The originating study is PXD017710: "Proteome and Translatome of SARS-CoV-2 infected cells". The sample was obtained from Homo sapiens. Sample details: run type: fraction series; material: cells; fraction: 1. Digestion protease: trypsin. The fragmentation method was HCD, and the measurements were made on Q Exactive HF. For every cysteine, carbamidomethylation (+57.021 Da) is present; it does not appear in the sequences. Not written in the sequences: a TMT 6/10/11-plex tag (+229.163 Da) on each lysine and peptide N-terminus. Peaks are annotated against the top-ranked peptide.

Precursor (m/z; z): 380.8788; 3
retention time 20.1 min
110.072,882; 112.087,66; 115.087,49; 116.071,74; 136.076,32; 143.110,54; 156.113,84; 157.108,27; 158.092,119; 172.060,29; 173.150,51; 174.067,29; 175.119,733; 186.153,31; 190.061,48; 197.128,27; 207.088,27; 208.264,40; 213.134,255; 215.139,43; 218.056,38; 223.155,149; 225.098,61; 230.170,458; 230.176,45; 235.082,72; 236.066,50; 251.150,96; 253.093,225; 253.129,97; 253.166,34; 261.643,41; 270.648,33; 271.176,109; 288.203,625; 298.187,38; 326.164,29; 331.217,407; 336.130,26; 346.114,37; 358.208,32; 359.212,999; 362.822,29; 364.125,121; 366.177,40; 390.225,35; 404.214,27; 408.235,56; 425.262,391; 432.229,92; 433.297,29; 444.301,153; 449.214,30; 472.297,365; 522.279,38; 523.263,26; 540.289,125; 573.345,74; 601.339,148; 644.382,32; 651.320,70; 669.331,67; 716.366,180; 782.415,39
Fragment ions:
* 175.119 = y1 +R
* 288.203 = y2 +I
* 425.262 = y3 +H
* 213.134 = y3++
* 540.289 = y4 +D
* 270.648 = y4++
* 669.331 = y5 +E
* 782.415 = y6 +L
* 359.212 = b1 +E
* 472.297 = b2 +L
* 601.339 = b3 +E
* 716.366 = b4 +D
* 157.108 = y1-H2O
* 158.092 = y1-NH3
* 271.176 = y2-NH3
* 408.235 = y3-NH3
* 522.279 = y4-H2O
* 523.263 = y4-NH3
* 261.643 = y4-H2O++
* 651.320 = y5-H2O
* 326.164 = y5-H2O++
* 331.217 = a1
* 444.301 = a2
* 573.345 = a3
* 223.155 = int. HI-CO
* 225.098 = int. DH-CO
* 251.150 = int. HI
* 253.093 = int. DH
* 366.177 = int. DHI
* 110.072 = immonium H
* 112.087 = immonium R-NH3
* 230.170 = intact tag
Rank 1: ELEDHIR (firm, 99%)
Precursor error: +0.7 ppm
Share of listed intensity explained: 83%
Bonds covered: 6 of 6
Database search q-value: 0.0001
Protein match: Apolipoprotein L2 (APOL2, Q9BQE5)
Residues: 91-97
Measured neutral mass: 1139.615 Da
Order taken from the database: none